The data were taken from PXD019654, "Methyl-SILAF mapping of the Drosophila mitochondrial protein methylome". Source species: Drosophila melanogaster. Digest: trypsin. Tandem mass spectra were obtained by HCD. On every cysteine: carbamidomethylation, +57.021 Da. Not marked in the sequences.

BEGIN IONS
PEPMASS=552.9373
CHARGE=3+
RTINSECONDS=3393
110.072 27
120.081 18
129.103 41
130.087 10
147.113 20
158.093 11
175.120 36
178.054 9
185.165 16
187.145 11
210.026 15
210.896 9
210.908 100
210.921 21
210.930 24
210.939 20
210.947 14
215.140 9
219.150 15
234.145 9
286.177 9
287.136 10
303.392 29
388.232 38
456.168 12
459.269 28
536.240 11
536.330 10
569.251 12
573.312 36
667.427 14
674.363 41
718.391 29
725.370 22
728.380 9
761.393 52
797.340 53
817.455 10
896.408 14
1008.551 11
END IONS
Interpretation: ASCHIGGNVSTNAGGVR [confident, 99%]
Modifications: only the fixed ones
Molecular formula: C65H109N25O24S
Theoretical neutral mass: 1655.7798 Da
Error: +6.2 ppm
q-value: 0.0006
Observed mass: 1655.790 Da
Assigned peaks: 110.072 [H immonium], 158.093 [y1-NH3], 175.120 [y1], 287.136 [internal TNA], 388.232 [y4], 456.168 [b4], 459.269 [y5], 569.251 [b5], 573.312 [y6], 674.363 [y7], 761.393 [y8], 797.340 [b8], 896.408 [b9]